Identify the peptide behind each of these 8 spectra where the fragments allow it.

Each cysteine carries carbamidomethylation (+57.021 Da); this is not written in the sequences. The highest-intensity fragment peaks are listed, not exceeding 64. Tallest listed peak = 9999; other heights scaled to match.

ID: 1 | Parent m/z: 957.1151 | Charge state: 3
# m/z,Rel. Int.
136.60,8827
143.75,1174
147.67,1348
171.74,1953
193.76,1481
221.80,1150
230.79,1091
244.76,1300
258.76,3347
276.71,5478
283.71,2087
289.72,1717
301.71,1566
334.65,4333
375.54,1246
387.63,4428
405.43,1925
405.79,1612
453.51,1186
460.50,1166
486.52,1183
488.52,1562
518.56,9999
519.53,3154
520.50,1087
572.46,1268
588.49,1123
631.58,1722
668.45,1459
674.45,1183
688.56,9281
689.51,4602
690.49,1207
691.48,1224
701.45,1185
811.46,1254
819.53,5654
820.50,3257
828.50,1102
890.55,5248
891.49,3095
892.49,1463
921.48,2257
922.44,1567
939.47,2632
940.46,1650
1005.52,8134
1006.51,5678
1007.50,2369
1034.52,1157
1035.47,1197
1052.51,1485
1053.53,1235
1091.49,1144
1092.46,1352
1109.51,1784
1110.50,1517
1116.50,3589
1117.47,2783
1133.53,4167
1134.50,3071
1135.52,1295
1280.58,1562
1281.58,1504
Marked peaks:
405.43: y3
518.56: y4
519.53: y4 13C
631.58: y5
688.56: y6
689.51: y6 13C
811.46: b8
939.47: b9
940.46: b9 13C
1052.51: b10
1053.53: b10 13C
Plausible peptides:
1. VAYFGTGDQIGYADNFQDAM(+15.99)GILEEK as its M+1 isotope (fairly confident, 90%)
Chemical formula: C127H186N30O44S
Neutral mass: 2868.323 Da (M+1 peak)

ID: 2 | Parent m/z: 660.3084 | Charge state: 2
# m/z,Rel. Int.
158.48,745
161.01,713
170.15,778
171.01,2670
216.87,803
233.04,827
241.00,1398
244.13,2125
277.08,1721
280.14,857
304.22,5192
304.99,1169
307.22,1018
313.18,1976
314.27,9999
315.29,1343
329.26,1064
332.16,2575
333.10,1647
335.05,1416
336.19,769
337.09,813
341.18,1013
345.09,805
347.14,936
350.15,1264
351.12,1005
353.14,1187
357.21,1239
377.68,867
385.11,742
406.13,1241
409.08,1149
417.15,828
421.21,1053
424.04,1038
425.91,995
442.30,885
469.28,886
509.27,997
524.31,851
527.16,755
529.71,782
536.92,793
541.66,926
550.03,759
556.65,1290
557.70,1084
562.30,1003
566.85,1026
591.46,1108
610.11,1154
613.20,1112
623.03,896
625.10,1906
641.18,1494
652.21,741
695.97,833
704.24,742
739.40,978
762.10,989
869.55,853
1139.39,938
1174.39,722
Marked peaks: no ion series assigned
Plausible peptides: no reliable match
Neutral mass: 1318.602 Da

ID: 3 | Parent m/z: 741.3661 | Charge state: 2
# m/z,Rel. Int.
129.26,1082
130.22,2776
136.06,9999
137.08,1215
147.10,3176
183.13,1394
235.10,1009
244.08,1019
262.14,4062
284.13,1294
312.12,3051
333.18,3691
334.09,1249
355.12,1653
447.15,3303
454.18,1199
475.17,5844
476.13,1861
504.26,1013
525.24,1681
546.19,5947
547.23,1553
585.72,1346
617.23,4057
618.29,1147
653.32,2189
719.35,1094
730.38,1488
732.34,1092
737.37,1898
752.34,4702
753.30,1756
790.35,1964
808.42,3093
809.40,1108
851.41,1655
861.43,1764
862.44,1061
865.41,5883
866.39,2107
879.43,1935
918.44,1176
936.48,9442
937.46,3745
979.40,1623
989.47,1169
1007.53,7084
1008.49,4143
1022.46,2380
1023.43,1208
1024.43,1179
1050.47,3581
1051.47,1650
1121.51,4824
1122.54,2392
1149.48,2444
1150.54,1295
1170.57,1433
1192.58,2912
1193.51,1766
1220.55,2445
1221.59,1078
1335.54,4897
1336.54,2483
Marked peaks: no ion series assigned
Plausible peptides: unidentified
Neutral mass: 1480.718 Da

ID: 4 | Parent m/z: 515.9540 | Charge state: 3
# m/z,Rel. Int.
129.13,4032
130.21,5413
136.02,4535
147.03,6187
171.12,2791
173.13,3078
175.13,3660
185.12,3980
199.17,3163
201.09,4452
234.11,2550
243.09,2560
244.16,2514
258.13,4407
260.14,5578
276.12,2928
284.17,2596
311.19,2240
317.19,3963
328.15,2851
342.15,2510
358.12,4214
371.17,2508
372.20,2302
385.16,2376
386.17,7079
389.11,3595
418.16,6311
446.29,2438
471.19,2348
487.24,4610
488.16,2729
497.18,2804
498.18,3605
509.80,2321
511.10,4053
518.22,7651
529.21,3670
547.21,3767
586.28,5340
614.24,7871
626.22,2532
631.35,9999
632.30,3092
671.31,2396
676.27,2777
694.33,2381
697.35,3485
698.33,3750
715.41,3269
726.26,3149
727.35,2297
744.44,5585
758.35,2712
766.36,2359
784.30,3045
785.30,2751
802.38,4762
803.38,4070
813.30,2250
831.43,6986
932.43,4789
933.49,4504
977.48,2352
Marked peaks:
147.03: y1
173.13: a2
201.09: b2
243.09: y2-17
260.14: y2
371.17: y3-18
389.11: y3
518.22: y4
802.38: y6
Plausible peptides:
1. TVEEAITKREELK (doubtful, 30%)
Neutral mass: 1544.840 Da

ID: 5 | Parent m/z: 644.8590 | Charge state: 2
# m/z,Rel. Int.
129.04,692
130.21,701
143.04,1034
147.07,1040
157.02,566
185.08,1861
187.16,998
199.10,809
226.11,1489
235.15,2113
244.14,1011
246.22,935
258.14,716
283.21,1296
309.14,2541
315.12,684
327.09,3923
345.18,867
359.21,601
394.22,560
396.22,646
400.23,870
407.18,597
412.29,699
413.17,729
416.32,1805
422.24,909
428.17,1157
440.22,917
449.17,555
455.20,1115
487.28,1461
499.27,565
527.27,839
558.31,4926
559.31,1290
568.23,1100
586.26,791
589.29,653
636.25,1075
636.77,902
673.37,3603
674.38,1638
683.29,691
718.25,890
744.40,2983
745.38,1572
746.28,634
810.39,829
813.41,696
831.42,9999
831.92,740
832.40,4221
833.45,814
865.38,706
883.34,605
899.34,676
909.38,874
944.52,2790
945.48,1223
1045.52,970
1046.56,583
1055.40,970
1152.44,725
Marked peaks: no ion series assigned
Plausible peptides: unknown
Neutral mass: 1287.703 Da

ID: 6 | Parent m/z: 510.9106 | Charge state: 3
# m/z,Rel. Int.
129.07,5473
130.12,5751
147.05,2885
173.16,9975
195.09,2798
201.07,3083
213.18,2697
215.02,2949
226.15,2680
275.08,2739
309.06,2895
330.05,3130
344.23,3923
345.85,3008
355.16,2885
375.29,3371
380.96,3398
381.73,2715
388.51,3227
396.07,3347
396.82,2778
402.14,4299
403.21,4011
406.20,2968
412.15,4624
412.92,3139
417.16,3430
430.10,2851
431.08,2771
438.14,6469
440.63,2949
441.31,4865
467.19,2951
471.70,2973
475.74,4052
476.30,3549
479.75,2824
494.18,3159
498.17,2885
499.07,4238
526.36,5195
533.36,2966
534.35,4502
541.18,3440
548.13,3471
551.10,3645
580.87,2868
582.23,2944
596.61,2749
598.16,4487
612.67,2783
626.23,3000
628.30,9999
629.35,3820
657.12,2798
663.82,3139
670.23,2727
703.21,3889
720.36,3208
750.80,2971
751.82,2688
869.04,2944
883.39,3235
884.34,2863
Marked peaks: no ion series assigned
Plausible peptides: no reliable match
Neutral mass: 1529.710 Da

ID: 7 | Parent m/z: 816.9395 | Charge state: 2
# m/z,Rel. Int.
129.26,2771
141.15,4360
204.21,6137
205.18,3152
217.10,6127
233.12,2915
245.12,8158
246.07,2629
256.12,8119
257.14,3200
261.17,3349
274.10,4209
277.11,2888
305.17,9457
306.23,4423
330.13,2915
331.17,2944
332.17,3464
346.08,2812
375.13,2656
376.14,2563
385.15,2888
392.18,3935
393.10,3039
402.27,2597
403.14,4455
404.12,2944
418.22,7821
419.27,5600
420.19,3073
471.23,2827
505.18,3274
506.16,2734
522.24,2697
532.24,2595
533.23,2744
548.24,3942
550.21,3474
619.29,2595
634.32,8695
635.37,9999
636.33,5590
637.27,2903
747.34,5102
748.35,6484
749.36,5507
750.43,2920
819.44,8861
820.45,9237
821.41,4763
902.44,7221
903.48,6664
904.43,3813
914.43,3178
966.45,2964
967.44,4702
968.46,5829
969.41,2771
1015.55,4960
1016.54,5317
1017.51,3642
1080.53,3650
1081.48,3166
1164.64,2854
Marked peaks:
204.21: y2
305.17: y3
418.22: y4
505.18: y5
619.29: y6
747.34: y7
Plausible peptides:
1. DLCKIAQGKNSITGK (leaning, 65%)
Neutral mass: 1631.864 Da

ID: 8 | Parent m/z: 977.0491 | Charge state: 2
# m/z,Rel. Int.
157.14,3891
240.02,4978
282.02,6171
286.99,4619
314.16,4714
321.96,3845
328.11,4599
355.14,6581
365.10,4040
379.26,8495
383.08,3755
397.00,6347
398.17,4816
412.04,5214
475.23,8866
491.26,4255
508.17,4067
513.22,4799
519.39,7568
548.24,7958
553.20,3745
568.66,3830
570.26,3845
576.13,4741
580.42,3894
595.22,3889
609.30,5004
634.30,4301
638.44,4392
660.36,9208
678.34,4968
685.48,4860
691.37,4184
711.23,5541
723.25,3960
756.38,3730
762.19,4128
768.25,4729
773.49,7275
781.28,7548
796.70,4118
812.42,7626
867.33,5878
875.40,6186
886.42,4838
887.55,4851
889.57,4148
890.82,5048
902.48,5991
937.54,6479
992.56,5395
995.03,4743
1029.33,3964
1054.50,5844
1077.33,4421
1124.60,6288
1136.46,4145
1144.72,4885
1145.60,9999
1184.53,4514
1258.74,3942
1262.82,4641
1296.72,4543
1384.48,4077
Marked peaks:
157.14: y1-18
355.14: b3
660.36: y6
773.49: y7
886.42: y8
Plausible peptides:
1. RTPQVTLRDIIDLAGER (tentative, 55%)
Neutral mass: 1952.084 Da

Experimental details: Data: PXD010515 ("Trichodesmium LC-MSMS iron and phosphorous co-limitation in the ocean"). Sample origin: Trichodesmium erythraeum IMS101. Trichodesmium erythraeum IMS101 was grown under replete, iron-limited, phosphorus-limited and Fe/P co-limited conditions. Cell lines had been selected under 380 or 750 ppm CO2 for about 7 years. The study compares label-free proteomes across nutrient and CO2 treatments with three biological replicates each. Conditions of this sample: strain: IMS101. Digestion was done with trypsin. These spectra were measured on Orbitrap Fusion. Fragment m/z values are accurate only to about 0.5.